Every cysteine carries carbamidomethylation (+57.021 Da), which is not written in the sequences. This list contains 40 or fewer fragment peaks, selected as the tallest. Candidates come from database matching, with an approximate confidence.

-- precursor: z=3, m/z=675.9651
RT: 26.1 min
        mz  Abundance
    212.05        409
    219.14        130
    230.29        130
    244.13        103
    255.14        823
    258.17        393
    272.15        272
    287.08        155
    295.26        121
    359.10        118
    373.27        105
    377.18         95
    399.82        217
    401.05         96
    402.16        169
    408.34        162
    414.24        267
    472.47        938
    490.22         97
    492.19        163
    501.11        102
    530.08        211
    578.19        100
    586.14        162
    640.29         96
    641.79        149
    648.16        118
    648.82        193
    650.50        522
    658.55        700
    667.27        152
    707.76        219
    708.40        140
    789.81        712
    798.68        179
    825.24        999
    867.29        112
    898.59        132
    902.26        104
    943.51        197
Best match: GTAM[Oxidation]AYDQ[Deamidated]IDGAPEERER
Probability: 90%
Elemental formula: C82H128N24O34S
Calculated monoisotopic mass: 2024.8745 Da
Error: -0.5 ppm
Share of listed intensity explained: 48%
Backbone bonds with an ion: 8 of 17
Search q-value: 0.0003
Species: Bacillus subtilis
Measured neutral mass: 2024.873 Da
Stretches of unproven order: G1-A3, Y6-D7, Q8-I9, G11-A12, P13-E14, E15-R18
Fragment matches: b3-H2O (212.05); b3 (230.29); y2-NH3 (287.08); y4++ (295.26); b4-H2O (359.10); b4 (377.18); y6++ (408.34); y8++ or y12+++ (472.47); y9++ (530.08); y11++ (650.50); y12++ or b7-H2O (708.40); y13++ (789.81); y14++ (825.24); y8 (943.51)

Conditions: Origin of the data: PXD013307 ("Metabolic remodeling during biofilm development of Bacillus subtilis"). The sample material stems from Bacillus subtilis subsp. subtilis NCIB 3610 = ATCC 6051 = DSM 10. Protease: trypsin. Fragment ions were generated by HCD. MS2 resolution: low (0.5 m/z tolerance).